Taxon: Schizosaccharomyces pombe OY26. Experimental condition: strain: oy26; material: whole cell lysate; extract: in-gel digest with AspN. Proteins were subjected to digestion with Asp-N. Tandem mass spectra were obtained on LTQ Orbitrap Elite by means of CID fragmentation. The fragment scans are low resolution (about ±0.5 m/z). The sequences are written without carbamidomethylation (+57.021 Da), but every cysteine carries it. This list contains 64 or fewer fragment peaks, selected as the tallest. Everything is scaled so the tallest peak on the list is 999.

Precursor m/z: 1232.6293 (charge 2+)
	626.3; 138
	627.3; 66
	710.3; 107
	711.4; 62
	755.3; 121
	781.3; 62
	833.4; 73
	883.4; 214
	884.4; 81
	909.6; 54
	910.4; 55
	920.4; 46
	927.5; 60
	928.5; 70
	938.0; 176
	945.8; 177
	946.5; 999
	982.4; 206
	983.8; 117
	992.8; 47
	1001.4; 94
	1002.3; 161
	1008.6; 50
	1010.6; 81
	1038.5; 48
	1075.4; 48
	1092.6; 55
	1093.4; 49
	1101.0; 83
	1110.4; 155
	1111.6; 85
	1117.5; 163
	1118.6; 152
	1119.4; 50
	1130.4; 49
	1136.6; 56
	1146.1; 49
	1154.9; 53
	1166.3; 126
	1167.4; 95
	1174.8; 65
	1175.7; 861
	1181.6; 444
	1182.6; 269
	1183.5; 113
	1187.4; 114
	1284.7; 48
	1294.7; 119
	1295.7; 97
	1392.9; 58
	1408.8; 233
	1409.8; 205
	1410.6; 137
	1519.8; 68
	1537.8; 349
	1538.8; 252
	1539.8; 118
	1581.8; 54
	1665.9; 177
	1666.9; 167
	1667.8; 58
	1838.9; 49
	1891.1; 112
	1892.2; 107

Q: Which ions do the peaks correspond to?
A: y4 at 626.3 | y5 +E at 755.3 | y6 +K at 883.4 | y7 +V at 982.4 | y8 +Q at 1110.4 | y9 +A at 1181.6 | y10 +I at 1294.7 | y11 +N at 1408.8 | y12 +E at 1537.8 | y13 +K at 1665.9 | y13++ at 833.4 | y15 +PK at 1891.1 | y16++ +E at 1010.6 | b8 at 927.5 | b14 at 1581.8 | b16 +KE at 1838.9 | y8-H2O at 1092.6 | y12-H2O at 1519.8 | y19-H2O++ at 1166.3 | b7-H2O at 781.3 | b8-H2O at 909.6 | b8-NH3 at 910.4 | b9-H2O at 1038.5 | y4 isotope at 627.3 | y6 isotope at 884.4 | y8 isotope at 1111.6 | y9 isotope at 1182.6 | y10 isotope at 1295.7 | y11 isotope at 1409.8 | y12 isotope at 1538.8 | y13 isotope at 1666.9 | y15 isotope at 1892.2

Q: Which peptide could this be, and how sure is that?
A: DLSEEPKKENIAQVKEYCKR (prob. 99%)

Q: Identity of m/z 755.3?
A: At m/z 755.3: y5, corresponding to the last 5 residues (EYCKR), charge 1+.